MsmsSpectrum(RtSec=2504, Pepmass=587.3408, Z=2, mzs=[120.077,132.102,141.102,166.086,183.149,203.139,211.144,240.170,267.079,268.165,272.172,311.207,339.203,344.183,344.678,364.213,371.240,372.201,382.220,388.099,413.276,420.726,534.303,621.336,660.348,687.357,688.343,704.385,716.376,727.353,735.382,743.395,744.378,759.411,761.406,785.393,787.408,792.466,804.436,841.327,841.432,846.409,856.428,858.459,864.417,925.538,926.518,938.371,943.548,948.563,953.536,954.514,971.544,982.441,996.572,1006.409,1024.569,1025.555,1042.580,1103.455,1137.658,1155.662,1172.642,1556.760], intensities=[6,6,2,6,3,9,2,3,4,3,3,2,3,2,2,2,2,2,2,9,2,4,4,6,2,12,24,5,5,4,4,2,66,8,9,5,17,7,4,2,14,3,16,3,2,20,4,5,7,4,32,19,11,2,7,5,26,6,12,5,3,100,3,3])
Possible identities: {"QPRPPQGPLAL": "high, 99%"}
Chemical formula: C53H88N16O14 | Precursor error: +0.4 ppm | Intensity explained: 48% | Cleavages seen: 7 of 10 | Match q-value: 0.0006
Fragment matches: [(132.102, "y1"), (203.139, "y2"), (413.276, "y4"), (792.466, "y8"), (948.563, "y9"), (382.220, "b3"), (704.385, "b6"), (761.406, "b7"), (858.459, "b8"), (971.544, "b9"), (1042.580, "b10"), (364.213, "b3-H2O"), (687.357, "b6-NH3"), (344.183, "b6-NH3²⁺"), (743.395, "b7-H2O"), (744.378, "b7-NH3"), (372.201, "b7-H2O²⁺"), (841.432, "b8-NH3"), (420.726, "b8-H2O²⁺"), (953.536, "b9-H2O"), (954.514, "b9-NH3"), (1024.569, "b10-H2O"), (1025.555, "b10-NH3"), (943.548, "a9"), (183.149, "int. PL-CO"), (211.144, "int. PL"), (268.165, "int. GPL"), (339.203, "int. GPLA")]

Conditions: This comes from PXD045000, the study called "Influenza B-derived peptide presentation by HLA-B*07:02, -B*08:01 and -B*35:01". Sample origin: Homo sapiens. Recorded for this sample: strain: C1R.B*07:02; material: B-lymphoblastoid cells; genotype: transfected with HLA-B*07:02; treatment: uninfected; extract: HLA class I peptides immunopurified with W6/32 antibody; fraction: pool 8. Protease: none. Note that the instrument was Q Exactive.